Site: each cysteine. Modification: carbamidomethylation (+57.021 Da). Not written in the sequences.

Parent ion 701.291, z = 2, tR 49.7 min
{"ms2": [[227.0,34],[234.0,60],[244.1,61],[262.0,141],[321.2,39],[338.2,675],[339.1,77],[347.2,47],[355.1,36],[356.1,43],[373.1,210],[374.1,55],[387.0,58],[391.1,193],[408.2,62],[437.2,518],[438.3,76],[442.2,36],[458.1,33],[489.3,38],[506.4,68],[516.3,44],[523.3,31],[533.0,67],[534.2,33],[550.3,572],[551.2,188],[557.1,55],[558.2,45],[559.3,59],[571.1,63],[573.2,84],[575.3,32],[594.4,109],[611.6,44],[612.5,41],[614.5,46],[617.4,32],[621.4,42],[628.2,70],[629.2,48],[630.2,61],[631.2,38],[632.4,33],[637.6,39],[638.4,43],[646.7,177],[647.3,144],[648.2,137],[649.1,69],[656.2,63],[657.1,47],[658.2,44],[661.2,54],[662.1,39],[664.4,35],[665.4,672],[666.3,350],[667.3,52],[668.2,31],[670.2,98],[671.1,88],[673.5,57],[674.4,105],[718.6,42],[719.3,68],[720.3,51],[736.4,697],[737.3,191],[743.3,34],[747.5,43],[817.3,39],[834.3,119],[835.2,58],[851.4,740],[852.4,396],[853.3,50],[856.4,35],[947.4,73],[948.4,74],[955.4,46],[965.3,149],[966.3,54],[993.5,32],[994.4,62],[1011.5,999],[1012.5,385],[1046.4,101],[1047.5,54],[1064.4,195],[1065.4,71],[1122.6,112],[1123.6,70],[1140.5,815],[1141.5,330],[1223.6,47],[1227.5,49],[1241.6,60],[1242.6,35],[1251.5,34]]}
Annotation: 338.2 (y2), 437.2 (y3), 550.3 (y4), 665.4 (y5), 736.4 (y6), 851.4 (y7), 1011.5 (y8), 1140.5 (y9), 1241.6 (y10), 262.0 (b2), 391.1 (b3), 965.3 (b8), 1064.4 (b9), 1227.5 (b10), 321.2 (y2-NH3), 647.3 (y5-H2O), 993.5 (y8-H2O), 994.4 (y8-NH3), 1122.6 (y9-H2O), 1223.6 (y10-H2O), 244.1 (b2-H2O), 373.1 (b3-H2O), 834.3 (b7-H2O), 947.4 (b8-H2O), 1046.4 (b9-H2O), 234.0 (a2), 374.1 (b3-H2O M+1), 438.3 (y3 M+1), 737.3 (y6 M+1), 835.2 (b7-H2O M+1), 852.4 (y7 M+1), 966.3 (b8 M+1), 1012.5 (y8 M+1), 1047.5 (b9-H2O M+1), 1065.4 (b9 M+1), 1141.5 (y9 M+1), 1242.6 (y10 M+1)
Proposed sequence: CTECDADLVYR (near certain)
Modified residues: only the fixed ones
Elemental formula: C56H88N16O22S2
Share of listed intensity explained: 70%
Cleavages seen: 10 of 10
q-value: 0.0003
Protein's organism: Mesomycoplasma hyopneumoniae
Neutral mass: 1400.567 Da
Residues the ladder does not order: none

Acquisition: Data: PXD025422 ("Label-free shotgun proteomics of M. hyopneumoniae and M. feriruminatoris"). The study's record names Mesomycoplasma hyopneumoniae 232 and Mycoplasma feriruminatoris. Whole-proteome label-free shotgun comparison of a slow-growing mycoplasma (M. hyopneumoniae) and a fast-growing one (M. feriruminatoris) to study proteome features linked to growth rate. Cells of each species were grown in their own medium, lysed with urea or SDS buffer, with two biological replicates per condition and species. Washed cell pellets lysed in urea or SDS (FASP) buffer, reduced, alkylated, digested with Lys-C then trypsin, C18 desalted; nanoLC C18 120 min gradient on LTQ-Orbitrap Velos Pro, positive DDA top-20 CID. Sample details: strain: 232; material: cells; medium: Hayflick medium without glucose with 0.5% sodium pyruvate; time: 48 h growth. Proteins were subjected to digestion with trypsin. The instrument was LTQ Orbitrap Velos, and the fragmentation method was CID. Fragment masses are of low resolution, good to about 0.5 m/z.